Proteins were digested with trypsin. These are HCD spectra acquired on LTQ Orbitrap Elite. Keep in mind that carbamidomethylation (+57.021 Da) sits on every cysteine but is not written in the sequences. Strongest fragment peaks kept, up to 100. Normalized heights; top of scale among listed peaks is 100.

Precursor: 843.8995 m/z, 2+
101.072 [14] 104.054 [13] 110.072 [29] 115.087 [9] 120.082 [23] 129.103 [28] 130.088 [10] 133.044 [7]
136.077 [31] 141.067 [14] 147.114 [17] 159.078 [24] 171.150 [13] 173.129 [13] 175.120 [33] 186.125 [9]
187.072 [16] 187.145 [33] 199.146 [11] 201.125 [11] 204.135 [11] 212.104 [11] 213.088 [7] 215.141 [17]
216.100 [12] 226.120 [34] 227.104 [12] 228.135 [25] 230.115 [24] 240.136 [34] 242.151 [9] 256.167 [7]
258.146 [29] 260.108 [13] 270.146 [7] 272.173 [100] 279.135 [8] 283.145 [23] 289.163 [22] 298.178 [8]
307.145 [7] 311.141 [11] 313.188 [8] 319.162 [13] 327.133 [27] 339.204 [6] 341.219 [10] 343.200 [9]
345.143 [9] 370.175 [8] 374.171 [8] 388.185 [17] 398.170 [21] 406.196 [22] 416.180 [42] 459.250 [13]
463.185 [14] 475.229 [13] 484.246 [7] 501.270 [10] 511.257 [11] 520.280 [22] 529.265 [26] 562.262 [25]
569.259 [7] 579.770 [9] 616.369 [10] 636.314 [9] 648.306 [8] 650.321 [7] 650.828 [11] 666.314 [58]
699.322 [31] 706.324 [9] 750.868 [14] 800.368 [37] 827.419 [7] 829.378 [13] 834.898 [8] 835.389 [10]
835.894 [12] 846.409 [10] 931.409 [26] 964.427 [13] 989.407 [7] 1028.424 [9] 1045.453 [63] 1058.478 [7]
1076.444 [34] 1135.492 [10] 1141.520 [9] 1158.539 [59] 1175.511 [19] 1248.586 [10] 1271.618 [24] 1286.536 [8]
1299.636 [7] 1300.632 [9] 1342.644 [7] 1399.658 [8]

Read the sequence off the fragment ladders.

The precursor at m/z 843.8995 with charge 2+ has a neutral mass of 1685.784 Da.

y ions, from the C-terminus, starting at water plus a proton (19.018):
y1 175.120: +156.102 = R
y2 289.163: +114.043 = N
y ion 475.229: +186.066 = maybe W, or A + D, or E + G; order not shown
y ion 562.262: +87.033 = S
y ion 699.322: +137.060 = H
y ion 800.368: +101.046 = T
y ion 931.409: +131.041 = M
y ion 1045.453: +114.044 = N
y ion 1158.539: +113.086 = L/I
y ion 1271.618: +113.079 = L/I
Whole peptide (MH+) minus the last y ion: 415.17 = residues left unassigned

b series, N-terminal residue first, counted from a proton (1.007):
b ion 187.072: +186.065 = maybe W, or A + D, or E + G; order not shown
b ion 345.143: +158.071 = maybe A + S, or G + T; order not shown
b ion 416.180: +71.037 = A
b ion 529.265: +113.085 = L/I

Combined: {186.065}{158.071}ALLNMTHS{186.066}NR. These steps give only the mass of each gap. Each L may be isoleucine.

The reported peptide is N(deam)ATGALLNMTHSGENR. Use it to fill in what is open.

186.065: N(deam)A, 186.064 by calculation
158.071: TG, 158.069 by calculation
186.066: GE, 186.064 by calculation
Total: 1685.779 Da calculated, 1685.784 Da from the precursor.

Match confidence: 0.98
Labelled peaks:
104.05 → imm. M
110.07 → imm. H
159.08 → a2
175.12 → y1
187.07 → b2
212.10 → internal ATG-H2O
230.12 → internal ATG
242.15 → internal GAL
289.16 → y2
327.13 → b4-H2O
341.22 → internal LLN
343.20 → internal TGAL
345.14 → b4
388.19 → a5
398.17 → b5-H2O
416.18 → b5
475.23 → y4
501.27 → a6
511.26 → b6-H2O
529.27 → b6
562.26 → y5
579.77 → y10++
636.31 → y11++
699.32 → y6
750.87 → y14++
800.37 → y7
834.90 → precursor-H2O++
835.39 → precursor-NH3++
835.89 → precursor-NH3++ isotope
931.41 → y8
1028.42 → y9-NH3
1045.45 → y9
1141.52 → y10-NH3
1158.54 → y10
1271.62 → y11